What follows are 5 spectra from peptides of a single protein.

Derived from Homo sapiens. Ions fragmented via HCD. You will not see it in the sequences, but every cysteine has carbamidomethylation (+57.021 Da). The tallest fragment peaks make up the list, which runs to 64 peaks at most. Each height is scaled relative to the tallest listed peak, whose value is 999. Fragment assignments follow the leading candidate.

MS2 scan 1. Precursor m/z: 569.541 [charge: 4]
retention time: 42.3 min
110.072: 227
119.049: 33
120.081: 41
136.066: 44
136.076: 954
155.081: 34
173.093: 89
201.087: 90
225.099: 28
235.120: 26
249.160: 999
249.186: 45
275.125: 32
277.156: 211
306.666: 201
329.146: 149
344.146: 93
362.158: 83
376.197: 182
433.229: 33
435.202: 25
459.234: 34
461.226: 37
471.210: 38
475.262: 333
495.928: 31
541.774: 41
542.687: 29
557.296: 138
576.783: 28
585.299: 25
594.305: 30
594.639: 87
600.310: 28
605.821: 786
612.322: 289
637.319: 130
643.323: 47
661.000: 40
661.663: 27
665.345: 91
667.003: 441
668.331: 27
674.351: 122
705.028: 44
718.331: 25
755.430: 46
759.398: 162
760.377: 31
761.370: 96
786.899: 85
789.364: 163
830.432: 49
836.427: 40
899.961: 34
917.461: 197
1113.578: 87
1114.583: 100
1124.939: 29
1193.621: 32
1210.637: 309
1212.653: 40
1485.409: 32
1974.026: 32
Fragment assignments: a(2) = 249.160 | immonium Y = 136.076 | y(11)++ = 605.821 | y(18)+++ = 667.003 | y(4) = 475.262 | y(11) = 1210.637 | y(5) = 612.322 | immonium H = 110.072 | b(2) = 277.156 | y(5)++ = 306.666 | y(8) = 917.461 | y(3) = 376.197 | y(6) = 759.398 | internal AEQ = 329.146 | y(10)++ = 557.296 | y(12)++ = 674.351 | y(10) isotope = 1114.583 | internal SHH-H2O = 344.146 | y(12)-H2O++ = 665.345 | internal AE = 201.087 | internal AE-CO = 173.093 | y(10) = 1113.578 | internal SHH = 362.158 | y(7) = 830.432 | y(17)+++ = 643.323 | immonium F = 120.081 | internal VSHH = 461.226 | y(16)++ = 899.961 | y(8)++ = 459.234 | y(11)-NH3 = 1193.621 | internal HH = 275.125 | internal SH = 225.099 | y(16)+++ = 600.310 | internal HP = 235.120
Possible sequences:
* YIAEQVSHHPPVSAFHVSNR [0.99]

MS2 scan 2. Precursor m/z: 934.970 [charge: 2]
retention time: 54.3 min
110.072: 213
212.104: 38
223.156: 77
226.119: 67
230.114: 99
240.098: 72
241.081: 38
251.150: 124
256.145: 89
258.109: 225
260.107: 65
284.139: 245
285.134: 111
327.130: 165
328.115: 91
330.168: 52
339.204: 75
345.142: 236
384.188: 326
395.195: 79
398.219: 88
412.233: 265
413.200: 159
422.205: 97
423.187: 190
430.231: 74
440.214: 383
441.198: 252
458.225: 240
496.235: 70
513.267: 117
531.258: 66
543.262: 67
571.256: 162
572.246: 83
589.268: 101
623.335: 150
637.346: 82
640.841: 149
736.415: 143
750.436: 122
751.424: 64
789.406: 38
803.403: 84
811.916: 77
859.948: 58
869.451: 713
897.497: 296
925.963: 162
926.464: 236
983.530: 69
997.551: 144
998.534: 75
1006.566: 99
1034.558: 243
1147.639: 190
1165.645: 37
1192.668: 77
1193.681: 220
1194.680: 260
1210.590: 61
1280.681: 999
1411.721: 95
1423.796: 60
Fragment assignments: y(10) = 1280.681 | y(7) = 869.451 | b(4)-H2O = 440.214 | y(3) = 384.188 | internal PWK = 412.233 | b(4)-NH3 = 441.198 | internal PW = 284.139 | b(4) = 458.225 | b(3) = 345.142 | p-NH3++ = 926.464 | b(2) = 258.109 | immonium H = 110.072 | b(3)-H2O = 327.130 | p-H2O++ = 925.963 | b(5)-H2O = 571.256 | internal PQLFH = 623.335 | y(10)++ = 640.841 | y(8) = 997.551 | internal PQLFHL = 736.415 | internal HL = 251.150 | internal PWKPQL = 750.436 | internal FH = 285.134 | b(5) = 589.268 | a(2) = 230.114 | y(11) = 1411.721 | b(3)-NH3 = 328.115 | internal PW-CO = 256.145 | internal LFH = 398.219 | b(13)-NH3++ = 803.403 | b(5)-NH3 = 572.246 | internal PWKPQ = 637.346 | b(13)++ = 811.916 | internal HL-CO = 223.156 | internal PQL = 339.204 | a(4) = 430.231 | b(2)-H2O = 240.098 | internal PQ = 226.119 | y(4) = 531.258 | b(14)-NH3++ = 859.948 | internal ESL = 330.168 | b(2)-NH3 = 241.081
Possible sequences:
* QESLMPWKPQLFHLD [0.99]

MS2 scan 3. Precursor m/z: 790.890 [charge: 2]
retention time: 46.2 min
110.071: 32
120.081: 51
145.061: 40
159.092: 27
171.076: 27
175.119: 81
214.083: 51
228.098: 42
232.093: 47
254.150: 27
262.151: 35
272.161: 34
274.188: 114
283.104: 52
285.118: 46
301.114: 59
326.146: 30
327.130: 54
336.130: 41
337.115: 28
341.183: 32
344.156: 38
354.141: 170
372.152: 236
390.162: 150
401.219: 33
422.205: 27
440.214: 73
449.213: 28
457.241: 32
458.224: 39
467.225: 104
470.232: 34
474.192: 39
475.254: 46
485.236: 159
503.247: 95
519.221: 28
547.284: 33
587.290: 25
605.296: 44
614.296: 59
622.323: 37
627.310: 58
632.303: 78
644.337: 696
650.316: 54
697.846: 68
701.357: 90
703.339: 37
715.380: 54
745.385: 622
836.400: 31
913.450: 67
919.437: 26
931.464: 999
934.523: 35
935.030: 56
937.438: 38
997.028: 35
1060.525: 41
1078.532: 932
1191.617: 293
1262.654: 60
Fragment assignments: y(8) = 931.464 | y(9) = 1078.532 | y(6) = 644.337 | y(7) = 745.385 | y(10) = 1191.617 | b(5)-H2O = 372.152 | b(6)-H2O = 485.236 | b(5) = 390.162 | y(2) = 274.188 | b(6) = 503.247 | y(1) = 175.119 | b(7)-H2O = 632.303 | y(8)-H2O = 913.450 | y(11) = 1262.654 | b(4)-H2O = 301.114 | y(6)-NH3 = 627.310 | b(7) = 650.316 | immonium F = 120.081 | b(3)-H2O = 214.083 | b(3) = 232.093 | a(6) = 475.254 | y(9)-H2O = 1060.525 | b(2) = 145.061 | b(9) = 937.438 | a(7) = 622.323 | internal SAL = 272.161 | y(5) = 547.284 | b(8) = 836.400 | immonium W = 159.092 | internal SAL-H2O = 254.150 | b(9)-H2O = 919.437
Possible sequences:
* SGSSALFWTPSGEVR [0.99]

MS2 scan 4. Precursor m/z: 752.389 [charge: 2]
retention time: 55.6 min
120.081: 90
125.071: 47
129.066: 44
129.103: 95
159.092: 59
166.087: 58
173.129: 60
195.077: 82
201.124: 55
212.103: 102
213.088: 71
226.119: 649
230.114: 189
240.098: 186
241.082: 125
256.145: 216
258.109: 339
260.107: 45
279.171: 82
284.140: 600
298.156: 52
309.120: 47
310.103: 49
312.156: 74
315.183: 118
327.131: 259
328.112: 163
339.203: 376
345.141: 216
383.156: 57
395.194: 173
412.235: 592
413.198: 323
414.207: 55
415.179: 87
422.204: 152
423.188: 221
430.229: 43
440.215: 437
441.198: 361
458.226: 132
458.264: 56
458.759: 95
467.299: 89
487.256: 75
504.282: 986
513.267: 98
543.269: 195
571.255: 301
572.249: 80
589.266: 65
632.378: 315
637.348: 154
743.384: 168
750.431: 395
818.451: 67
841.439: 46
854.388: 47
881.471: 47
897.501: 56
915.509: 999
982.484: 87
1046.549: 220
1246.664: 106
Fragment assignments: y(7) = 915.509 | y(4) = 504.282 | internal PQ = 226.119 | internal PW = 284.140 | internal PWK = 412.235 | b(4)-H2O = 440.215 | internal PWKPQL = 750.431 | internal PQL = 339.203 | b(4)-NH3 = 441.198 | b(2) = 258.109 | y(5) = 632.378 | b(5)-H2O = 571.255 | b(3)-H2O = 327.131 | y(8) = 1046.549 | internal PW-CO = 256.145 | b(3) = 345.141 | a(2) = 230.114 | b(2)-H2O = 240.098 | p-H2O++ = 743.384 | b(3)-NH3 = 328.112 | internal PWKPQ = 637.348 | b(4) = 458.226 | b(2)-NH3 = 241.082 | internal WK = 315.183 | y(10) = 1246.664 | immonium F = 120.081 | internal KPQL = 467.299 | internal MPW = 415.179 | b(8)-H2O = 982.484 | y(2) = 279.171 | y(4)-NH3 = 487.256 | y(6) = 818.451 | b(5) = 589.266 | internal SL-CO = 173.129 | immonium W = 159.092 | y(1) = 166.087 | internal SL = 201.124 | b(7)-H2O = 854.388 | a(4) = 430.229
Possible sequences:
* QESLMPWKPQLF [0.99]

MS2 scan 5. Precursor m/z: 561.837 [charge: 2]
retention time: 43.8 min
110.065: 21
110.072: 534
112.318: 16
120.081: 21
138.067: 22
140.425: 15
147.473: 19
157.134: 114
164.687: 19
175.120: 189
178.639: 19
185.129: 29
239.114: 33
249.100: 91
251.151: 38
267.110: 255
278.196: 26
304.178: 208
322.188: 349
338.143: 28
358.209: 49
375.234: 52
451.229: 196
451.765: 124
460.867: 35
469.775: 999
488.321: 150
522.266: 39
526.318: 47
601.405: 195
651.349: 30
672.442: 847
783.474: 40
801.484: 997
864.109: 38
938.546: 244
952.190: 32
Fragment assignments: y(8)++ = 469.775 | y(7) = 801.484 | y(6) = 672.442 | immonium H = 110.072 | b(3) = 322.188 | internal HE = 267.110 | y(8) = 938.546 | b(3)-H2O = 304.178 | b(4) = 451.229 | y(5) = 601.405 | y(1) = 175.120 | y(4) = 488.321 | a(2) = 157.134 | internal HE-H2O = 249.100 | y(3) = 375.234 | y(3)-NH3 = 358.209 | y(9)++ = 526.318 | y(7)-H2O = 783.474 | b(5) = 522.266 | internal LH = 251.151 | internal HE-CO = 239.114 | b(2) = 185.129
Possible sequences:
* ALHEAILSIR [0.99]

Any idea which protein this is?
Oxysterol-binding protein-related protein 5 (OSBPL5, Q9H0X9).

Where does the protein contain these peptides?
YIAEQVSHHPPVSAFHVSNR (471-490), SGSSALFWTPSGEVR (614-628), QESLMPWKPQLF (685-696), QESLMPWKPQLFHLD (685-699), ALHEAILSIR (817-826).

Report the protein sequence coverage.
They cover 60 of 879 residues (7%).